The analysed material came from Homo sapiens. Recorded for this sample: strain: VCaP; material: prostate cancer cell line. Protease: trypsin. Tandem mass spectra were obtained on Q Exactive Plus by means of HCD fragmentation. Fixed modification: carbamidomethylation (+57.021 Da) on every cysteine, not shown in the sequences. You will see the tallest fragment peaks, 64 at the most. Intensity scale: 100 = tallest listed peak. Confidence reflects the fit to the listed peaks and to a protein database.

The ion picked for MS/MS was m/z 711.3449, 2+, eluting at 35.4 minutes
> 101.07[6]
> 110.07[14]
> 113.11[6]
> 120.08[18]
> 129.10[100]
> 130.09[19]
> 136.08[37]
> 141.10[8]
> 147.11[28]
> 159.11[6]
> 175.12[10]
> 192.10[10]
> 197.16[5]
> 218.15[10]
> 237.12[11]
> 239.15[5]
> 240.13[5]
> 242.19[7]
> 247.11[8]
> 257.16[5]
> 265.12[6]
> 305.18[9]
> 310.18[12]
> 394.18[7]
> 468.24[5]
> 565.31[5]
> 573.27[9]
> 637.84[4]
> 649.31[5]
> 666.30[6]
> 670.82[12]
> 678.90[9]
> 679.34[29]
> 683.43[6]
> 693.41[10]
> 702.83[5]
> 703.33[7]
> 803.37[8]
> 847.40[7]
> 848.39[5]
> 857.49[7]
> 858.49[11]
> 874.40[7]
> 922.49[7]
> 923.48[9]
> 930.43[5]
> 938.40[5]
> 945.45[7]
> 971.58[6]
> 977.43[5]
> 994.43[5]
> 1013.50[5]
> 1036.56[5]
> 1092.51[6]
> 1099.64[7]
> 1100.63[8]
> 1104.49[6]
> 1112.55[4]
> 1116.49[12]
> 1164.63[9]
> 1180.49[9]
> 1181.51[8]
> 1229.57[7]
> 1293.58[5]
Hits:
- KLGEMWS[+27.9949]EQSAK, 45%
- other, 55%
Neutral mass: 1420.675 Da
Marked peaks:
101.07	immonium Q
129.10	y1-H2O
130.09	y1-NH3
147.11	y1
218.15	y2
242.19	b2
305.18	y3
702.83	prec-NH3++
703.33	prec-NH3++ M+1
994.43	y8
1180.49	y10
1293.58	y11